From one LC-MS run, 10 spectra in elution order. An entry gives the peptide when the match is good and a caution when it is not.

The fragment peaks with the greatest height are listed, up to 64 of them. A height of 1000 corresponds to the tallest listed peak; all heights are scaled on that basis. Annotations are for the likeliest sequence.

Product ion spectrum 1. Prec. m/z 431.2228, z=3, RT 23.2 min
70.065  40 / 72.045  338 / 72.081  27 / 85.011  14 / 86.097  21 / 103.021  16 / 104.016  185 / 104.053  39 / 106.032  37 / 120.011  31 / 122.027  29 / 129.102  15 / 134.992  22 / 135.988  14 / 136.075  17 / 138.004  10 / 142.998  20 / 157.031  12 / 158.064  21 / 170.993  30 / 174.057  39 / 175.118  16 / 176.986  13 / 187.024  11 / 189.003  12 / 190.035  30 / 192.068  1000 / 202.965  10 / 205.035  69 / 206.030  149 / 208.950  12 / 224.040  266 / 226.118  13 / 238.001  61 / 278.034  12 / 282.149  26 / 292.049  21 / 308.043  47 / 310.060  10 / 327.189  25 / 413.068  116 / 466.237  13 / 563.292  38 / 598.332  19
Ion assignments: 70.065 is P immonium; 72.081 is V immonium; 104.053 is M immonium; 136.075 is Y immonium; 175.118 is y1; 282.149 is y4++; 466.237 is y3; 563.292 is y4; 598.332 is b6
Proposed peptides:
1) VVRGEGMPQYR	highly likely
Mods: none; Monoisotopic mass: 1290.6503 Da; Measured neutral mass: 1290.647 Da; Order not fixed by the main ion series: V1-G6, Q9-Y10

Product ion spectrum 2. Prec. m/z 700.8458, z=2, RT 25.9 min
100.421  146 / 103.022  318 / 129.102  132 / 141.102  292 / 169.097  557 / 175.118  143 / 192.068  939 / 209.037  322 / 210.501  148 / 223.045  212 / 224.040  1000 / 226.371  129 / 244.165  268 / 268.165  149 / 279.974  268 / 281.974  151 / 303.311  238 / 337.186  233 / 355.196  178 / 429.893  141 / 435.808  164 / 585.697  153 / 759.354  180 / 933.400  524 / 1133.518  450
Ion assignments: 129.102 is y1-H2O; 141.102 is a2; 169.097 is b2; 244.165 is y2; 268.165 is b3; 337.186 is b4-H2O; 355.196 is b4; 759.354 is y8; 933.400 is y9; 1133.518 is y11
Proposed peptides:
1) APVSIC[Propionamide]GGGENTPK	highly likely
Mods: propionamide on C6; Monoisotopic mass: 1399.6766 Da; Measured neutral mass: 1399.677 Da; Order not fixed by the main ion series: A1-P2, G7-T12, P13-K14

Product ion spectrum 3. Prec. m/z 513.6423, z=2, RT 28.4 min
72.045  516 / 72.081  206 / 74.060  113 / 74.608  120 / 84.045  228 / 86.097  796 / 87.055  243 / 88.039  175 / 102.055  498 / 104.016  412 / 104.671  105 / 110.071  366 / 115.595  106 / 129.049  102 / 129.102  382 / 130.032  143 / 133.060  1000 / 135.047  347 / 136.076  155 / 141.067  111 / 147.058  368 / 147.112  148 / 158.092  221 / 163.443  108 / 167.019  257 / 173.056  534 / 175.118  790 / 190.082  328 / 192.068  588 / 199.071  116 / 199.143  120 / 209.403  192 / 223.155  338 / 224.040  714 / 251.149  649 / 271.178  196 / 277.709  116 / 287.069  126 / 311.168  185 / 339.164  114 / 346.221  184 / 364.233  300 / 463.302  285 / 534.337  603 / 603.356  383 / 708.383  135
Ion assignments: no ion series assigned
Proposed peptides: unknown
Measured neutral mass: 1025.270 Da

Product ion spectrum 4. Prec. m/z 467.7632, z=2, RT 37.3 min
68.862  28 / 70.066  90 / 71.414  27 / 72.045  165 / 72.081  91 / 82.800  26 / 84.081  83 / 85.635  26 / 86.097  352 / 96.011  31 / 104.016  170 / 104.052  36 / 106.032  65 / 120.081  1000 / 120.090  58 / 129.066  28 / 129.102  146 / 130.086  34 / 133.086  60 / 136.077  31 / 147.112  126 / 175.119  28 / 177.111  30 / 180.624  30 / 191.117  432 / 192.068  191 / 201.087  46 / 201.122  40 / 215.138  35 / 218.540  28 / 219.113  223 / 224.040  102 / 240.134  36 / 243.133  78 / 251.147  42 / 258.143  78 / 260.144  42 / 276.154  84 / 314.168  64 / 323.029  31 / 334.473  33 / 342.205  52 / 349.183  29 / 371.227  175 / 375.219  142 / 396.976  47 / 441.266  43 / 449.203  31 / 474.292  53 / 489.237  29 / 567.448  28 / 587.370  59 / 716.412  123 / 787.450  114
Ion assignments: 72.081 is V immonium; 84.081 is K-NH3 immonium; 86.097 is L/I immonium; 120.081 is F immonium; 129.102 is y1-H2O; 130.086 is y1-NH3; 147.112 is y1; 191.117 is a2; 201.087 is internal-AE; 215.138 is internal-EL-CO; 219.113 is b2; 243.133 is internal-EL; 258.143 is y2-H2O; 276.154 is y2; 314.168 is internal-AEL; 375.219 is y3; 441.266 is internal-ELVV; 474.292 is y4; 587.370 is y5; 716.412 is y6; 787.450 is y7
Proposed peptides:
1) FAELVVEK	almost certain
Mods: none; Monoisotopic mass: 933.5171 Da; Measured neutral mass: 933.512 Da; Order not fixed by the main ion series: none

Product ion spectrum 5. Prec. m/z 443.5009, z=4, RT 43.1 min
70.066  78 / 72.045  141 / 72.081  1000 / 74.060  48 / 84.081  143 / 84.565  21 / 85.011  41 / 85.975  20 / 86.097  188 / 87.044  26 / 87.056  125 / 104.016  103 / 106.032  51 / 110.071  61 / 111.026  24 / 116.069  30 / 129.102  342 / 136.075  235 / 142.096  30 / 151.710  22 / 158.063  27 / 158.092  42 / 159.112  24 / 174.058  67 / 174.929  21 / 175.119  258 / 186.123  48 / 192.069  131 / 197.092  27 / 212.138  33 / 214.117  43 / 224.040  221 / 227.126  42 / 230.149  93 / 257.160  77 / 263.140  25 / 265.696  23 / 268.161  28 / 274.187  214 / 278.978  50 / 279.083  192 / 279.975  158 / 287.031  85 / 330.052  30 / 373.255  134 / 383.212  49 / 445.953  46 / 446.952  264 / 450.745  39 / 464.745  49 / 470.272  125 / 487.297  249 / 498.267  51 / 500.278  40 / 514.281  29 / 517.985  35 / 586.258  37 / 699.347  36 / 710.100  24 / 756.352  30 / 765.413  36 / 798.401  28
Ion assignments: 72.081 is V immonium; 74.060 is a1; 84.081 is K-NH3 immonium; 86.097 is L/I immonium; 87.056 is N immonium; 110.071 is H immonium; 136.075 is Y immonium; 158.092 is y1-NH3; 175.119 is y1; 186.123 is internal-VN-CO; 212.138 is b2-H2O; 214.117 is internal-VN; 230.149 is b2; 257.160 is y2-NH3; 263.140 is internal-YV; 274.187 is y2; 373.255 is y3; 383.212 is b7++; 464.745 is b8++; 470.272 is y4-NH3; 487.297 is y4; 514.281 is b9++
Proposed peptides:
1) TKLGIDHYVASVNVVR	almost certain
Mods: none; Monoisotopic mass: 1769.9788 Da; Measured neutral mass: 1769.974 Da; Order not fixed by the main ion series: T1-K2, L3-H7, A10-V12

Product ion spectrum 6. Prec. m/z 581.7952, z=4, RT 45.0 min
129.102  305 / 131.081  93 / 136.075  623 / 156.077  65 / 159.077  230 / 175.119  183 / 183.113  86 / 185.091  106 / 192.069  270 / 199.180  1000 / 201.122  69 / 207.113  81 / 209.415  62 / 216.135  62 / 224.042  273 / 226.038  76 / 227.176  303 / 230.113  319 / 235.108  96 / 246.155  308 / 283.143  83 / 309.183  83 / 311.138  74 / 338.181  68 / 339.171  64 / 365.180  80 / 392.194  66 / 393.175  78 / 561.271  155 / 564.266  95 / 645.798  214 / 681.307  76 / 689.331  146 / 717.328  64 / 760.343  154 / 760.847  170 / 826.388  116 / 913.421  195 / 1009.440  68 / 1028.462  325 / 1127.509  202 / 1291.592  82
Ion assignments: no ion series assigned
Proposed peptides: unknown
Measured neutral mass: 2323.152 Da

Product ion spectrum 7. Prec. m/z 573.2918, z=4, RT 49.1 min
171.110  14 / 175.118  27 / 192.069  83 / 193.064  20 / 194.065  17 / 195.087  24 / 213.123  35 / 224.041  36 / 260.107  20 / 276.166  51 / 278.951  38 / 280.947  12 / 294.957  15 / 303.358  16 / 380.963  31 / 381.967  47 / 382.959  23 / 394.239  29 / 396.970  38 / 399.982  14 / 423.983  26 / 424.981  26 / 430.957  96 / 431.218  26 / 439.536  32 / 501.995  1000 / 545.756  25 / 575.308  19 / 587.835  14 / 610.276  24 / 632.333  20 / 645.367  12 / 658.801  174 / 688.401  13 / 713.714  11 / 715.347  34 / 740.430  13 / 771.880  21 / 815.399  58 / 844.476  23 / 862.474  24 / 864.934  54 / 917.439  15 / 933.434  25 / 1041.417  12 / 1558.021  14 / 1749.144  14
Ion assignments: no ion series assigned
Proposed peptides: unassigned
Measured neutral mass: 2289.138 Da

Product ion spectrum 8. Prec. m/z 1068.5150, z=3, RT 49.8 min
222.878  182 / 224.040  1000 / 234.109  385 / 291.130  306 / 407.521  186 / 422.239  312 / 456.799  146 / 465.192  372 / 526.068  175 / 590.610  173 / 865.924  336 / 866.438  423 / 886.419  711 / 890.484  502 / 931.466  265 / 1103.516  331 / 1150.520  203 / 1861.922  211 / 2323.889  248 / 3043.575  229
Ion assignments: 234.109 is y2; 291.130 is y3; 422.239 is internal-PGGPI; 465.192 is y5; 886.419 is y10; 890.484 is b8; 931.466 is b17++; 1861.922 is b17
Proposed peptides:
1) RSPEHLGLPQSQSALEMPNGSTPGGPISSGSQ	about even
Measured neutral mass: 3202.523 Da

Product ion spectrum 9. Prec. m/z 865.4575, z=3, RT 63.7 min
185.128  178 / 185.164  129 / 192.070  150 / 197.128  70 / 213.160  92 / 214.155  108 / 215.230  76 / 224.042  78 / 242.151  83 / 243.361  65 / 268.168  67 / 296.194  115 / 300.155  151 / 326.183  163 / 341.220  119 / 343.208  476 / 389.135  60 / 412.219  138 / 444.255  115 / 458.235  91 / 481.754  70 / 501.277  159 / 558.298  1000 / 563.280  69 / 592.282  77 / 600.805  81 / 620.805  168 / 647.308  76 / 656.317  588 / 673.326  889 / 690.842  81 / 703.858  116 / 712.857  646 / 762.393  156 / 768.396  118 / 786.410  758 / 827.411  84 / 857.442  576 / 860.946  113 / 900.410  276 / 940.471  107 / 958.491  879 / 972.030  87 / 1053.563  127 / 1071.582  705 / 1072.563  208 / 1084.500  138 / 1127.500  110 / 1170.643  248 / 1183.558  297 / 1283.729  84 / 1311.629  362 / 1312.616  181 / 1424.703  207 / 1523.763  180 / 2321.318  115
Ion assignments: 185.128 is b2; 185.164 is internal-LV-CO; 213.160 is internal-LV; 300.155 is b3; 326.183 is y3-NH3; 341.220 is internal-VQL; 343.208 is y3; 412.219 is internal-PSVQ; 444.255 is y4; 501.277 is y5; 558.298 is y6; 592.282 is b10++; 647.308 is b11-H2O++; 656.317 is b11++; 673.326 is y7; 703.858 is b12-H2O++; 712.857 is b12++; 762.393 is b13++; 768.396 is y8-H2O; 786.410 is y8; 857.442 is y9; 860.946 is b15-NH3++; 900.410 is b7; 940.471 is y10-H2O; 958.491 is y10; 1053.563 is y11-H2O; 1071.582 is y11; 1084.500 is b9; 1170.643 is y12; 1183.558 is b10; 1283.729 is y13; 1311.629 is b11; 1424.703 is b12; 1523.763 is b13
Proposed peptides:
1) ALDWEREPSVQLVLTALDGGTPAR	almost certain
Mods: none; Monoisotopic mass: 2593.3500 Da; Measured neutral mass: 2593.351 Da; Order not fixed by the main ion series: A1-L2, W4-E7, P8-S9, P22-R24

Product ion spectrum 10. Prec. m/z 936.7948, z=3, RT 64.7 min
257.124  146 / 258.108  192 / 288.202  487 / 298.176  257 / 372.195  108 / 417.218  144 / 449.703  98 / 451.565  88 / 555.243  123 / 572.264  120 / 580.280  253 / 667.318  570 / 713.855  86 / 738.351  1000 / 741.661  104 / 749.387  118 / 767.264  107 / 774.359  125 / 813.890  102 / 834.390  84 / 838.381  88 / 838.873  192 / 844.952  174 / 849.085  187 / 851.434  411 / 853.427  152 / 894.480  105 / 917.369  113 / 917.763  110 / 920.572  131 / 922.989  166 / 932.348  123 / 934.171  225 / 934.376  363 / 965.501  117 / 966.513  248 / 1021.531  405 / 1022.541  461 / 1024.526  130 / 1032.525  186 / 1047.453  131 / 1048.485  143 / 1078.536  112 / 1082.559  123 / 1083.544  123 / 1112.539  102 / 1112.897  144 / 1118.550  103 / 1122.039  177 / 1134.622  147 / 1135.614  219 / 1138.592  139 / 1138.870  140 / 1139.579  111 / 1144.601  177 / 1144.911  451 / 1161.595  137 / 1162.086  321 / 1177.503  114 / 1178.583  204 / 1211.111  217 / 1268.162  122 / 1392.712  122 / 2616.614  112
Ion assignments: 417.218 is y3; 555.243 is b6-NH3; 572.264 is b6; 580.280 is y4; 667.318 is y5; 738.351 is y6; 851.434 is y7; 1021.531 is y9; 1022.541 is y9 isotope; 1047.453 is b10; 1134.622 is y10
Proposed peptides:
1) QDLSGAMNMVELQQELGLLASYNQR	highly likely
Mods: none; Monoisotopic mass: 2807.3582 Da; Measured neutral mass: 2807.363 Da; Order not fixed by the main ion series: Q1-A6, M7-V10, E11-E15, G17-L18, N23-R25

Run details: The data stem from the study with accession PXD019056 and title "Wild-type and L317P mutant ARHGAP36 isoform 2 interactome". Sample organism: Mus musculus. Conditions of this sample: strain: NIH-3T3; material: fibroblast cells; treatment: retroviral transduction of ARHGAP36-LAP; time: 24 hours after transduction; medium: DMEM with 10% calf serum; extract: LAP tandem affinity purification (anti-GFP and S-protein beads), on-bead digest. For digestion, trypsin was used.